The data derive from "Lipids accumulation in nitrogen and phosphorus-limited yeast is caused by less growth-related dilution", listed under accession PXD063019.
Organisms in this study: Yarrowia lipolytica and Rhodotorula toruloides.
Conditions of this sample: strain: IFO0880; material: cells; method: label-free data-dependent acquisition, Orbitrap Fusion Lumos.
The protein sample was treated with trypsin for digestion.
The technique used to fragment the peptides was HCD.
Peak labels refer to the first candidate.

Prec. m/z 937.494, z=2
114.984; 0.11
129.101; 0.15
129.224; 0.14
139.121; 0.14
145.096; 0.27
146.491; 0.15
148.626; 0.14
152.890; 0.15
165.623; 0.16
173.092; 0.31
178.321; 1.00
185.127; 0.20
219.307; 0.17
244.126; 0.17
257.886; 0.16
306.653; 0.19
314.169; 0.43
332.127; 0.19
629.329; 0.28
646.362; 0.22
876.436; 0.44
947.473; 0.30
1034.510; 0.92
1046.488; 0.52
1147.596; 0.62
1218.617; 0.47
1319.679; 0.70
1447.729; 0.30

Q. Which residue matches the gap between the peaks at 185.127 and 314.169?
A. Gap 129.042: glutamate (E), residue mass 129.043.

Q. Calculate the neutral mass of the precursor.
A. 1872.973 Da, found by subtracting 1.00728 from the m/z and multiplying the difference by 2.

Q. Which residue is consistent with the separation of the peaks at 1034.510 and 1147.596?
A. The match is leucine or isoleucine (L/I): gap 113.086, residue mass 113.084.

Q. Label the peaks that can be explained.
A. y10 (876.436), y11 (947.473), y12 (1034.510), y13 (1147.596), y14 (1218.617), y15 (1319.679), y16 (1447.729), b2 (185.127), b3 (314.169), y1-18 (129.101), y8-17 (629.329), int TA-28 (145.096), int TA (173.092)

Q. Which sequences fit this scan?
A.
* IAELQTALSATEGGVGGTAK (confidence 0.99)

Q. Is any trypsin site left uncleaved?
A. Missed sites: 0.

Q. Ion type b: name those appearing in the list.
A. b2 and b3.